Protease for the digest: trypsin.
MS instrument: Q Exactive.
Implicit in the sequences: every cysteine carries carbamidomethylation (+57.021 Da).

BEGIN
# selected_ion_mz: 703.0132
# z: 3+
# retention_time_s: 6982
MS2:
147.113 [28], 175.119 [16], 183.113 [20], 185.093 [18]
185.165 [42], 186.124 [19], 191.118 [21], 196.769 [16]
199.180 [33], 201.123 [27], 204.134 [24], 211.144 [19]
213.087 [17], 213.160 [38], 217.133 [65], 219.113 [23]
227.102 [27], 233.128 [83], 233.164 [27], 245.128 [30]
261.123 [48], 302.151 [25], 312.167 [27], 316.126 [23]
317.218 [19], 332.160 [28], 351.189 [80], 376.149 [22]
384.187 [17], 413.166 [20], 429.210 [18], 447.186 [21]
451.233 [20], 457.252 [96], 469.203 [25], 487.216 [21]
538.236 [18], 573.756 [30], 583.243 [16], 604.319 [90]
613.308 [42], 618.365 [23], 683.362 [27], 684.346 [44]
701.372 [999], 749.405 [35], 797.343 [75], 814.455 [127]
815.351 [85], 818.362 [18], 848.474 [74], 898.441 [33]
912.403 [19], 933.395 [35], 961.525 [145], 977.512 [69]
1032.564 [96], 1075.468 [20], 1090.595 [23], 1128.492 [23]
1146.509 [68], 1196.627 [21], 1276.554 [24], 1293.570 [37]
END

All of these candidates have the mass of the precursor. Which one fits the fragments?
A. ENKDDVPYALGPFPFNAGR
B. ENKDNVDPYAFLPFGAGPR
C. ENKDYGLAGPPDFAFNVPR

It's B: ENKDNVDPYAFLPFGAGPR. Matched b and y ions by option: 2 for A, 16 for B and 3 for C.

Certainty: 99%
Peaks accounted for: 175.119 -> y1, 185.093 -> internal-DP-CO, 191.118 -> internal-AF-CO, 211.144 -> internal-LP, 213.087 -> internal-DP, 217.133 -> internal-PF-CO, 219.113 -> internal-AF, 233.128 -> internal-PY-CO, 245.128 -> internal-PF, 261.123 -> internal-PY, 302.151 -> internal-PFG, 312.167 -> y3-NH3, 332.160 -> internal-PYA, 351.189 -> y7^2, 376.149 -> internal-DPY, 447.186 -> internal-DPYA, 457.252 -> y5, 469.203 -> b4-H2O, 487.216 -> b4, 538.236 -> b9^2, 573.756 -> b10^2, 583.243 -> b5-H2O, 604.319 -> y6, 684.346 -> y7-NH3, 701.372 -> y7, 797.343 -> b7-H2O, 814.455 -> y8, 815.351 -> b7, 912.403 -> b8, 961.525 -> y9, 1032.564 -> y10, 1075.468 -> b9, 1128.492 -> b10-H2O, 1146.509 -> b10, 1276.554 -> b11-NH3, 1293.570 -> b11